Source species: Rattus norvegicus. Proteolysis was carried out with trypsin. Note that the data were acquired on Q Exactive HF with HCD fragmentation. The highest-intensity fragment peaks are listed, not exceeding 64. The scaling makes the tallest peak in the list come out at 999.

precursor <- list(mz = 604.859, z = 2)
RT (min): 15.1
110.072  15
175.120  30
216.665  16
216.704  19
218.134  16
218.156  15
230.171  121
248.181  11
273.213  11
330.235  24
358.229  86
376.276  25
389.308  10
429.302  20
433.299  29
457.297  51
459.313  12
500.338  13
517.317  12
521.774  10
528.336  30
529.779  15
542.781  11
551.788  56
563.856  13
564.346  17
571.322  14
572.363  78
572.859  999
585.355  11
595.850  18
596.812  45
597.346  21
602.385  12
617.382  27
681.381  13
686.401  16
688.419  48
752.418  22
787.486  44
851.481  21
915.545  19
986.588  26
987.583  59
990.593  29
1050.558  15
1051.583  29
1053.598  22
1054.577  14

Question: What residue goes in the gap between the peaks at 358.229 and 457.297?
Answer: The separation is 99.068, consistent with valine (V) at residue mass 99.068.

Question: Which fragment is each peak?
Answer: 230.17 -> tag ion; 330.24 -> a1; 358.23 -> b1; 376.28 -> y1; 429.30 -> a2; 457.30 -> b2; 459.31 -> y2-64; 500.34 -> a3; 528.34 -> b3; 572.86 -> p-64^2+; 585.36 -> b4; 595.85 -> p-18^2+; 617.38 -> y4-64; 681.38 -> y4; 686.40 -> b5; 688.42 -> y5-64; 752.42 -> y5; 787.49 -> y6-64; 851.48 -> y6

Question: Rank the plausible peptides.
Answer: (+229.16)-QVAGTM(+15.99)K(+229.16), almost certain

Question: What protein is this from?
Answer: ATP synthase F(1) complex subunit alpha, mitochondrial (Atp5f1a, P15999), residues 428 to 434 (not unique: other genes encoding it, 1).

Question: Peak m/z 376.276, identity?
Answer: The ion y1 accounts for m/z 376.276: the last residue (K), charge 1+.

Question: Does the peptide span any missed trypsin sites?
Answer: Missed cleavages: none.

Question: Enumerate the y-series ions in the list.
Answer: y1, y4, y5 and y6.